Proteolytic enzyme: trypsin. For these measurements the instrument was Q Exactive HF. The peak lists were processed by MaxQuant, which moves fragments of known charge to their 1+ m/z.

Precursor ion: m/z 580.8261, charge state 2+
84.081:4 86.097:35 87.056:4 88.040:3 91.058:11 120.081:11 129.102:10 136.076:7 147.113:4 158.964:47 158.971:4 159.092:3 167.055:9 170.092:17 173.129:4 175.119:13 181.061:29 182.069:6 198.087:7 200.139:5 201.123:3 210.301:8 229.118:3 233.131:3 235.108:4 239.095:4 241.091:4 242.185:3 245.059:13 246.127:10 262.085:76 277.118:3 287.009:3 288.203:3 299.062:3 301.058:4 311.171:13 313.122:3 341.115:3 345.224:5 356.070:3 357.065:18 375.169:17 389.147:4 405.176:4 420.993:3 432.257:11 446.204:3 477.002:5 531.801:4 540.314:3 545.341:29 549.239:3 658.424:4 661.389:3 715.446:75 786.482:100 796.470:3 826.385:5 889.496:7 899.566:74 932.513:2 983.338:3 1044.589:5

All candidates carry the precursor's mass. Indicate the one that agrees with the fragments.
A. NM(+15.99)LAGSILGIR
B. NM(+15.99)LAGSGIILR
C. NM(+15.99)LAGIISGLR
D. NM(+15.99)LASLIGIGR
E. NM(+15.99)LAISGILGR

Answer: C
A count of matched b and y ions gives 10 for A, 9 for B, 12 for C, 8 for D and 8 for E.

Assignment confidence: confident, 99%
Peak labels:
y1+ 175.119
y2+ 288.203
y3+ 345.224
y4+ 432.257
y5+ 545.341
y6+ 658.424
y7+ 715.446
y8+ 786.482
y9+ 899.566
b2+ 262.085
b3+ 375.169
b4+ 446.204
b2-CH4SO+ 198.087
b2-NH3+ 245.059
b3-CH4SO+ 311.171
a1+ 87.056
internal IS-CO 173.129
internal IS 201.123
immonium L/I 86.097